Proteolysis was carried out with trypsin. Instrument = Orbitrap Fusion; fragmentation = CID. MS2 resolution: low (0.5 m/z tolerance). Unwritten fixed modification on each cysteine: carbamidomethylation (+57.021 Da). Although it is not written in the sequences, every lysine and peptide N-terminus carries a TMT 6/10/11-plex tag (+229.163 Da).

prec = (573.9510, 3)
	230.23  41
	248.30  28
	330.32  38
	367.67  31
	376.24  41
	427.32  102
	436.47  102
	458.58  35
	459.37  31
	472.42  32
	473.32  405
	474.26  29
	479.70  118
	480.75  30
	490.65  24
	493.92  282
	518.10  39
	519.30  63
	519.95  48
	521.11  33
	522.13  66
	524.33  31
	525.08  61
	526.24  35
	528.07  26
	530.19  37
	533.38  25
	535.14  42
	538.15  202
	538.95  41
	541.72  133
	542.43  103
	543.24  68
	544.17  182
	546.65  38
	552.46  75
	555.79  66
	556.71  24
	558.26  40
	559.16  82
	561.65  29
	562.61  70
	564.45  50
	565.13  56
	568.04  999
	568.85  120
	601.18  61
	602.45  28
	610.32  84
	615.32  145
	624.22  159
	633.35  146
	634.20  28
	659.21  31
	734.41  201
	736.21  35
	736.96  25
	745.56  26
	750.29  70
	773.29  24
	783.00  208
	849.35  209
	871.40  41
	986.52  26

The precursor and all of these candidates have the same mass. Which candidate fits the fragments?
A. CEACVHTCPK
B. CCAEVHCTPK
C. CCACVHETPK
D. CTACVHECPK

Answer: A
b and y ions matched to peaks: 15 for A, 11 for B, 3 for C and 8 for D.

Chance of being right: 99%
Ion assignments: 376.24 y1; 473.32 y2; 633.35 y3; 734.41 y4; 871.40 y5; 436.47 y5 2+; 519.30 b2; 750.29 b4; 849.35 b5; 986.52 b6; 493.92 b6 2+; 544.17 b7 2+; 624.22 b8 2+; 427.32 y5-H2O 2+; 615.32 y3-H2O or b8-H2O 2+; 568.04 precursor-H2O 3+; 474.26 y2 iso1; 634.20 y3 iso1